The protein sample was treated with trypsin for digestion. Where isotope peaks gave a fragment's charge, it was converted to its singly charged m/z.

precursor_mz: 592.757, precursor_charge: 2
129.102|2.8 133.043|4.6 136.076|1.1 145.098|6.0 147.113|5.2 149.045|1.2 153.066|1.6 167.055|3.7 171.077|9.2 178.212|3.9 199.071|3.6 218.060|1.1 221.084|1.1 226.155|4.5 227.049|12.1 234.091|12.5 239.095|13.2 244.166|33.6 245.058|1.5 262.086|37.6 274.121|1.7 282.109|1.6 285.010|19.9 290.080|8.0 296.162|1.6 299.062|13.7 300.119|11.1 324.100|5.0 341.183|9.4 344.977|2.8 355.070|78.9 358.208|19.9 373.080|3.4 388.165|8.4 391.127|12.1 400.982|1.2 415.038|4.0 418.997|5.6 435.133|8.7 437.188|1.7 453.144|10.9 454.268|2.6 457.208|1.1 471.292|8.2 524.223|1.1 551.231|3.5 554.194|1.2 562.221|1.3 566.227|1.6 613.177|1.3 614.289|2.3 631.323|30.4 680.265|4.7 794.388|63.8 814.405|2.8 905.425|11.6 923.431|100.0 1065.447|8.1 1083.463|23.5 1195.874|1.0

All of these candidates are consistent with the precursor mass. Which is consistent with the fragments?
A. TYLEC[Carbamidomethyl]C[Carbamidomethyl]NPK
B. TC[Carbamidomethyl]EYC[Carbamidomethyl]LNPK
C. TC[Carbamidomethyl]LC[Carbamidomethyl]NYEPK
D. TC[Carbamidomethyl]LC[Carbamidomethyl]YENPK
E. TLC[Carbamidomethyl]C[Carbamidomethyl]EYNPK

Candidate B. b and y ions matched in the spectrum: 4 for A, 11 for B, 5 for C, 6 for D and 4 for E.

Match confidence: 99%
Explained peaks: 147.113 (y1) | 244.166 (y2) | 358.208 (y3) | 471.292 (y4) | 631.323 (y5) | 794.388 (y6) | 923.431 (y7) | 1083.463 (y8) | 262.086 (b2) | 391.127 (b3) | 554.194 (b4) | 129.102 (y1-H2O) | 226.155 (y2-H2O) | 341.183 (y3-NH3) | 454.268 (y4-NH3) | 905.425 (y7-H2O) | 1065.447 (y8-H2O) | 234.091 (a2) | 274.121 (int(C[Carbamidomethyl]L)) | 290.080 (int(C[Carbamidomethyl]E)) | 324.100 (int(YC[Carbamidomethyl])) | 388.165 (int(C[Carbamidomethyl]LN)) | 435.133 (int(C[Carbamidomethyl]EY-H2O)) | 437.188 (int(YC[Carbamidomethyl]L)) | 453.144 (int(C[Carbamidomethyl]EY)) | 551.231 (int(YC[Carbamidomethyl]LN)) | 566.227 (int(EYC[Carbamidomethyl]L)) | 613.177 (int(C[Carbamidomethyl]EYC[Carbamidomethyl])) | 133.043 (immonium C(cam)) | 136.076 (immonium Y)